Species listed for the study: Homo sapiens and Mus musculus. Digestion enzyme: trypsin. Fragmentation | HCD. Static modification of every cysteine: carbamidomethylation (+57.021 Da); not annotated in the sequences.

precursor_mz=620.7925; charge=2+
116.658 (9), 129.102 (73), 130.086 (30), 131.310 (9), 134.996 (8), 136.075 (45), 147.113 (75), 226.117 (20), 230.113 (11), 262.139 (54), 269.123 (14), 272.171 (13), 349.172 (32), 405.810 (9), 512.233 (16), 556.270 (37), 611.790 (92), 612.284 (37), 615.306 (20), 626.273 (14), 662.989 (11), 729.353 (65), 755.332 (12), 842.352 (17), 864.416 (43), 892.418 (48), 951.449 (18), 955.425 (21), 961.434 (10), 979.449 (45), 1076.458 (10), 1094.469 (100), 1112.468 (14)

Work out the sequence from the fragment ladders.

At charge 2+, a precursor m/z of 620.7925 gives a neutral mass of 1239.570 Da.

Start at 19.018 (water plus a proton) and follow the y series from the C-terminus:
y1 147.113: +128.095 = K
y2 262.139: +115.026 = D
y3 349.172: +87.033 = S
y4 512.233: +163.061 = Y
y5 626.273: +114.040 = N
y6 755.332: +129.059 = E
y7 842.352: +87.020 = S
y8 955.425: +113.073 = L/I
Final y -> MH+: 285.15 = a mass that would fit E + R, or V + W

b series (read from the N-terminus; start 1.007, a proton):
b? 615.306: +614.299 = an open gap
b? 729.353: +114.047 = N
b? 892.418: +163.065 = Y
b? 979.449: +87.031 = S
b? 1094.469: +115.020 = D
Beyond the last b ion, up to the whole peptide (MH+, less water): 128.10 = K

The steps fix [gap 285.15]LSENYSDK, where a mass stands for residues that they leave open. L stands for leucine or isoleucine, which have the same mass.

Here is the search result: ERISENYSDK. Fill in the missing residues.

The gap of 285.15 is ER, calculated 285.144.
Whole peptide: calculated 1239.573 Da, measured 1239.570.

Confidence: secure
Labelled peaks: y_1 147.11, y_2 262.14, y_3 349.17, y_4 512.23, y_5 626.27, y_6 755.33, y_7 842.35, y_8 955.43, y_9²⁺ 556.27, b_5 615.31, b_6 729.35, b_7 892.42, b_8 979.45, b_9 1094.47, y_1-H2O 129.10, y_1-NH3 130.09, b_2-NH3 269.12, b_8-H2O 961.43, b_9-H2O 1076.46, a_7 864.42, a_8 951.45, parent-H2O²⁺ 611.79, parent-NH3²⁺ 612.28, imm. Y 136.08